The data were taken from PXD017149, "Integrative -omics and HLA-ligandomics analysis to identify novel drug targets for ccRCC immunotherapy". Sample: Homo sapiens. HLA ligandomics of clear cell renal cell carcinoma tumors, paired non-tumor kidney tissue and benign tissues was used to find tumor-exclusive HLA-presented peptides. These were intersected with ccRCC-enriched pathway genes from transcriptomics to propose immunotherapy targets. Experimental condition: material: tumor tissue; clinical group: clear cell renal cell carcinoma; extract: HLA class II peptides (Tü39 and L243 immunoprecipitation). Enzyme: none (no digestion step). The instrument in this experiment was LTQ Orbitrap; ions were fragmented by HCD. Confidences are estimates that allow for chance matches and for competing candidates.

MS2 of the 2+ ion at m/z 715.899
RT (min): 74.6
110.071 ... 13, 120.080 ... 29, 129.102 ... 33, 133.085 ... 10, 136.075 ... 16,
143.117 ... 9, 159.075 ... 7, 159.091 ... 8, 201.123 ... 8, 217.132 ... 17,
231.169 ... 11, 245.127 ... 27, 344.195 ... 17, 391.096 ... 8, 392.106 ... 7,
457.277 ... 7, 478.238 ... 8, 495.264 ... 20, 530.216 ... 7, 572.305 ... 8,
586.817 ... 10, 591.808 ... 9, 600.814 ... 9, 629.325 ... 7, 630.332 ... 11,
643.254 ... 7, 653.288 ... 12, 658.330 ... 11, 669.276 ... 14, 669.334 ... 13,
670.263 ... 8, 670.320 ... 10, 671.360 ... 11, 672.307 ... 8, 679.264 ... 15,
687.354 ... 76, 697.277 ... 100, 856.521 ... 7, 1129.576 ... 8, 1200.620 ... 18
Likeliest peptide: PFVLDKDGVSAAVI
Estimated confidence: probable, 90%
Not ruled out: none found
Calculated monoisotopic mass: 1429.7817 Da | Matched intensity: 25% | Protein's organism: Homo sapiens | Order not fixed by the main ion series: P1-F2, K6-A11, V13-I14
Assignments:
110.071 ... 13 ?, 120.080 ... 29 imm F, 129.102 ... 33 ?, 133.085 ... 10 ?, 136.075 ... 16 ?,
143.117 ... 9 ?, 159.075 ... 7 ?, 159.091 ... 8 ?, 201.123 ... 8 ?, 217.132 ... 17 a2+,
231.169 ... 11 y2+, 245.127 ... 27 b2+, 344.195 ... 17 b3+, 391.096 ... 8 ?, 392.106 ... 7 ?,
457.277 ... 7 b4+, 478.238 ... 8 ?, 495.264 ... 20 ?, 530.216 ... 7 ?, 572.305 ... 8 b5+,
586.817 ... 10 ?, 591.808 ... 9 b12-H2O++, 600.814 ... 9 b12++, 629.325 ... 7 ?, 630.332 ... 11 ?,
643.254 ... 7 ?, 653.288 ... 12 ?, 658.330 ... 11 ?, 669.276 ... 14 ?, 669.334 ... 13 ?,
670.263 ... 8 ?, 670.320 ... 10 ?, 671.360 ... 11 ?, 672.307 ... 8 ?, 679.264 ... 15 ?,
687.354 ... 76 ?, 697.277 ... 100 ?, 856.521 ... 7 ?, 1129.576 ... 8 b11+, 1200.620 ... 18 b12+